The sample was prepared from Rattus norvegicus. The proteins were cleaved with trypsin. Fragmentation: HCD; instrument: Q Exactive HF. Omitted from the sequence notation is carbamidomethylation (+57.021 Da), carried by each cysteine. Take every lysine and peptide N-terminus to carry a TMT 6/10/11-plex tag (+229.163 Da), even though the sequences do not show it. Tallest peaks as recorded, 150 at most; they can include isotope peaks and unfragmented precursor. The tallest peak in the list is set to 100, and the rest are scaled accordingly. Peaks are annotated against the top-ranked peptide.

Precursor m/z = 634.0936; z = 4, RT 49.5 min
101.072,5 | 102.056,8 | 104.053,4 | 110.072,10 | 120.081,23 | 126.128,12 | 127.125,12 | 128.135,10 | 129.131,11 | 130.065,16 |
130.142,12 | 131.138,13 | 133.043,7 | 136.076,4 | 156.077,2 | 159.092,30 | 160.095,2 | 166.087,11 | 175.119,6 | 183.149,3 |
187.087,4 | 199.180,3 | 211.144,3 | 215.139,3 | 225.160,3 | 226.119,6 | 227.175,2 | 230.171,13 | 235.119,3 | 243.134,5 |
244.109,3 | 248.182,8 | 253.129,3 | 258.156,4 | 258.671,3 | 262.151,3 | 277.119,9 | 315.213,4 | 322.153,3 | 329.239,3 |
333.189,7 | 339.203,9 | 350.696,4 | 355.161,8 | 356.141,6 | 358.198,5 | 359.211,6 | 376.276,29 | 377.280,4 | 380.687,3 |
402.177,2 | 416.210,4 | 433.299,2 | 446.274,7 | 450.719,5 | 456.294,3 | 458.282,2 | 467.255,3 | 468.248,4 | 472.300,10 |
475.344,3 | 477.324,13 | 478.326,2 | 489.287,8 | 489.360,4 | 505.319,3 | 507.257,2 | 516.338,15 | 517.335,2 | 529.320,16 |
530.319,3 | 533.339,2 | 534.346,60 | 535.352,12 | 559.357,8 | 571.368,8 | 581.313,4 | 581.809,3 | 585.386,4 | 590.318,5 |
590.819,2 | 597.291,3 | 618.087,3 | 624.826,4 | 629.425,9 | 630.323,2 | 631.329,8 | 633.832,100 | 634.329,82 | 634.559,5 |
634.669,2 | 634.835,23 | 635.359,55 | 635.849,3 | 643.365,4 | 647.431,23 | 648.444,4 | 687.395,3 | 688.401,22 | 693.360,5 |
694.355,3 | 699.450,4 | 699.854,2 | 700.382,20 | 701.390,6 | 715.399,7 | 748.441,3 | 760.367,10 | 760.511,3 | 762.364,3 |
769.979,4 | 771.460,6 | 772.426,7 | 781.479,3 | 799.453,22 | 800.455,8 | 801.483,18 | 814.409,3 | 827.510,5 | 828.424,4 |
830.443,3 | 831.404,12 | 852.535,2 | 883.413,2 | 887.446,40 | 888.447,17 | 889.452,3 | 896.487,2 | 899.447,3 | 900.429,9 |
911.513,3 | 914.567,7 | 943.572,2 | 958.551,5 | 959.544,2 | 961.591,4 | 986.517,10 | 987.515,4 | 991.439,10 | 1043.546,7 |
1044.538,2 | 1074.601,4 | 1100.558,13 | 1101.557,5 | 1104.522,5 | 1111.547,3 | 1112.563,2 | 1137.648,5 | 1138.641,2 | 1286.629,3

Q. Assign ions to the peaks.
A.
mz,ion
101.072,imm(Q)
102.056,imm(E)
126.128,tag reporter
127.125,tag reporter
128.135,tag reporter
129.131,tag reporter
130.142,tag reporter
131.138,tag reporter
159.092,imm(W)
160.095,imm(W) M+1
230.171,tag ion
258.671,y3-H2O++
315.213,y4-H2O++
359.211,b1
376.276,y1
377.280,y1 M+1
402.177,GGWT internal
472.300,b2
477.324,y2
478.326,y2 M+1
516.338,y3-H2O
529.320,b3
530.319,b3 M+1
534.346,y3
535.352,y3 M+1
629.425,y4-H2O
647.431,y4
715.399,b4
760.511,y5
772.426,b5
887.446,b6
888.447,b6 M+1
889.452,b6 M+2
943.572,y8-H2O
961.591,y8
986.517,b7
987.515,b7 M+1
1043.546,b8
1100.558,b9
1101.557,b9 M+1
1286.629,b10

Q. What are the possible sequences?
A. EIGWGDVGGWTGQGGSILGTK
Match confidence: 0.99